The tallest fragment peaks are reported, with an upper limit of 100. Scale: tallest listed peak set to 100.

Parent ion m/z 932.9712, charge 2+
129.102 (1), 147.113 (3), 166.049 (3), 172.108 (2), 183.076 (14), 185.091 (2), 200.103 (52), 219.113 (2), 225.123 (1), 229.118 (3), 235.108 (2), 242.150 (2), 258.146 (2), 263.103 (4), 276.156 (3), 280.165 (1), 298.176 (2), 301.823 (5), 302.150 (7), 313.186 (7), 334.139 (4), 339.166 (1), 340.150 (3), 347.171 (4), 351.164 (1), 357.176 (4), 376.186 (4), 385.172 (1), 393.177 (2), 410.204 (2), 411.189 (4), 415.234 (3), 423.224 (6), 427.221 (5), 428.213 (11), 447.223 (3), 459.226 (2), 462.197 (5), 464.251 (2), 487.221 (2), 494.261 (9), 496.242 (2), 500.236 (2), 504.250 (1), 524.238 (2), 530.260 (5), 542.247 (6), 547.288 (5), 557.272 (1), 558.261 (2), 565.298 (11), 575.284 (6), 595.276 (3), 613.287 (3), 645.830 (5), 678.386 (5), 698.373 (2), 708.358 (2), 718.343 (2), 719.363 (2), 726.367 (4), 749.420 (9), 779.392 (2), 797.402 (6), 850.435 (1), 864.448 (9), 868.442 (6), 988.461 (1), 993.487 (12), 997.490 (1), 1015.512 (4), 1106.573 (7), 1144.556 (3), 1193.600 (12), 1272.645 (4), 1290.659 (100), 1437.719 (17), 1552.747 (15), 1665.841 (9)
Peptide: AQLDFPSLEDALAAFEK, 0.99
PTMs: none | Monoisotopic mass: 1863.9254 Da | Bond coverage: 15 of 16 | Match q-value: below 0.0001
Assigned peaks:
129.102: y1-H2O
147.113: y1
172.108: a2
183.076: b2-NH3
185.091: internal PS
200.103: b2
219.113: internal AF
229.118: internal LD
235.108: internal DF-CO
242.150: internal QL
258.146: y2-H2O
263.103: internal DF
276.156: y2
280.165: internal PSL-H2O
298.176: internal PSL
313.186: b3
357.176: internal QLD
376.186: internal LDF
410.204: b4-H2O
411.189: b4-NH3
423.224: y3
427.221: internal PSLE
428.213: b4
494.261: y4
542.247: internal PSLED
547.288: y5-H2O
557.272: b5-H2O
558.261: b5-NH3
565.298: y5
575.284: b5
613.287: internal PSLEDA
645.830: y12 2+
678.386: y6
719.363: y13 2+
749.420: y7
864.448: y8
993.487: y9
1106.573: y10
1193.600: y11
1272.645: y12-H2O
1290.659: y12
1437.719: y13
1552.747: y14
1665.841: y15

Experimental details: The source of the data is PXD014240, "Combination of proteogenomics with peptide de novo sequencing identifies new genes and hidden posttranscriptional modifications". Sample organism: Sordaria macrospora. Recorded for this sample: strain: R19027 (wild type); genotype: wild type; genome: PRJNA391581; material: mycelium; time: 7 days; medium: BMM liquid medium; method: trypsin digestion, pH 8. Digestion of the proteins employed trypsin.